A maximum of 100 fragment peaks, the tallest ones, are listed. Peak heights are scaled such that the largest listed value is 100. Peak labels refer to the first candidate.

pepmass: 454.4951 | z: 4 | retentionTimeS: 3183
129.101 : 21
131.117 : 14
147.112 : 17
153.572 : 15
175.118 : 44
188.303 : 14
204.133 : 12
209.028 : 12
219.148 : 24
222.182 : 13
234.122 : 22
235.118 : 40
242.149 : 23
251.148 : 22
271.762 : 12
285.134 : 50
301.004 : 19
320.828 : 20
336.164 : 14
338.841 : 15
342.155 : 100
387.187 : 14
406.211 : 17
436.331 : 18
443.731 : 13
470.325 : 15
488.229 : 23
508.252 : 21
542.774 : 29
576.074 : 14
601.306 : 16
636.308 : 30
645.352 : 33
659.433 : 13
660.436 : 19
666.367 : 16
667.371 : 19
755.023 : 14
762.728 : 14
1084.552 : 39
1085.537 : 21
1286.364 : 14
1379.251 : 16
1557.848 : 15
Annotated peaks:
175.118 y1
508.252 y4
636.308 y5
387.187 y6++
443.731 y7++
1084.552 y9
542.774 y9++
242.149 b2
601.306 b6-NH3
645.352 b12-H2O++
Putative IDs: {"IQAAPHLPTLHQFADR": 0.90}
Molecular formula: C82H127N25O22 | Precursor mass error: -4.1 ppm | Share of listed intensity explained: 27% | Cleavages seen: 7 of 15 | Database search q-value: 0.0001 | Source protein: Glutamine amidotransferase (NITMOv2_0421, A0A0K2G8D1) | Residues: 202-217 | Neutral mass: 1813.951 Da | Order not fixed by the main ion series: I1-Q2, A3-L7, P8-T9, F13-D15

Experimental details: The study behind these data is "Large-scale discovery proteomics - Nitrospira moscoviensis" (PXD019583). The sample material stems from Nitrospira moscoviensis. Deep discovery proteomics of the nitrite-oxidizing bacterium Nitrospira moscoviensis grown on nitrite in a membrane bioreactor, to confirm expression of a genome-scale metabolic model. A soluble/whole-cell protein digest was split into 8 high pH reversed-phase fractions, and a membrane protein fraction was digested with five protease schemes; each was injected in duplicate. Proteins were digested with trypsin. Analysis was carried out on Q Exactive.